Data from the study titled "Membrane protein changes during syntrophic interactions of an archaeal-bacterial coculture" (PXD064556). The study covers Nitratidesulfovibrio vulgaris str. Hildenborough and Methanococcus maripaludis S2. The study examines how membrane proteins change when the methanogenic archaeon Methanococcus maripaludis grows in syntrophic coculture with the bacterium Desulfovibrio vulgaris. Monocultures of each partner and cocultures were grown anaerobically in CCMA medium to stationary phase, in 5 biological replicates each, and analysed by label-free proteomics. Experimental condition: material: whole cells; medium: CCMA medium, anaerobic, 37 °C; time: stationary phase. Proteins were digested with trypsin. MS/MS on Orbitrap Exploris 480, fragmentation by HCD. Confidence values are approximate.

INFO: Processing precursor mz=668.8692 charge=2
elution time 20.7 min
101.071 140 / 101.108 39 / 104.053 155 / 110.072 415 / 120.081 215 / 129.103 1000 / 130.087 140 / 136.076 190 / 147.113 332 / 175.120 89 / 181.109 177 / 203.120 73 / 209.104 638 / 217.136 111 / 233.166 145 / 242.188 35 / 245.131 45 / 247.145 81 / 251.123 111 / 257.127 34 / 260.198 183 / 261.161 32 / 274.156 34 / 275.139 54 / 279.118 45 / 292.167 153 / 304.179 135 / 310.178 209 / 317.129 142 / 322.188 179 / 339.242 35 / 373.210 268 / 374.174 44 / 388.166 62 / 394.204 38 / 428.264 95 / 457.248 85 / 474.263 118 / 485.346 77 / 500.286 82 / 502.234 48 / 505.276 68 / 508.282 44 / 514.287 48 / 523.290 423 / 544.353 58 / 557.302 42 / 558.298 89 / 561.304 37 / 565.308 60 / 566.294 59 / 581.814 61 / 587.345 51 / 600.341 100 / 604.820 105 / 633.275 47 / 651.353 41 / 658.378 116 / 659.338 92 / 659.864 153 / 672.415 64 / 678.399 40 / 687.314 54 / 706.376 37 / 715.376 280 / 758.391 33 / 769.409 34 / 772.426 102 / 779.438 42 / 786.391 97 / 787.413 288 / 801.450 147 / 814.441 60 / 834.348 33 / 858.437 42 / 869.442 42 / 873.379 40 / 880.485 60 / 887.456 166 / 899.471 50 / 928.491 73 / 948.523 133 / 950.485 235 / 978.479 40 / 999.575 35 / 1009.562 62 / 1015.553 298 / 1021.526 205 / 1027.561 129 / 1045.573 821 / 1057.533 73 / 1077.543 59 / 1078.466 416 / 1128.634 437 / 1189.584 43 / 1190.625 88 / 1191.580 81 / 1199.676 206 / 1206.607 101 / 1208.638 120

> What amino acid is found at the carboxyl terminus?
Lysine (K)

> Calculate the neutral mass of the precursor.
The neutral mass is 1335.724 Da, from (m/z − 1.00728) × 2.

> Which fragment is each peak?
147.113  y1+ +K
310.178  y2+ +Y
457.248  y3+ +F
558.298  y4+ +T
659.338  y5+ +T
772.426  y6+ +L
887.456  y7+ +D
1015.553  y8+ +K
508.282  y8++
1128.634  y9+ +I
1199.676  y10+ +A
600.341  y10++
209.104  b2+ +HA
322.188  b3+ +I
565.308  b5+ +KD
678.399  b6+ +L
779.438  b7+ +T
880.485  b8+ +T
1027.561  b9+ +F
514.287  b9++
1190.625  b10+ +Y
129.103  y1-H2O+
130.087  y1-NH3+
869.442  y7-H2O+
304.179  b3-H2O+
274.156  b5-H2O++
1009.562  b9-H2O+
505.276  b9-H2O++
181.109  a2+
659.864  precursor-H2O++
101.108  Imm-K
110.072  Imm-H
120.081  Imm-F
136.076  Imm-Y

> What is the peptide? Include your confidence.
HAIKDLTTFYK 0.99
Probably mixed in: KYPFEQGQVLK [z=2] - y2+ 260.198, b2+ 292.167, y7+ 801.450, y8+ 948.523, b8+ 978.479, y9+ 1045.573, b9+ 1077.543, y10+ 1208.638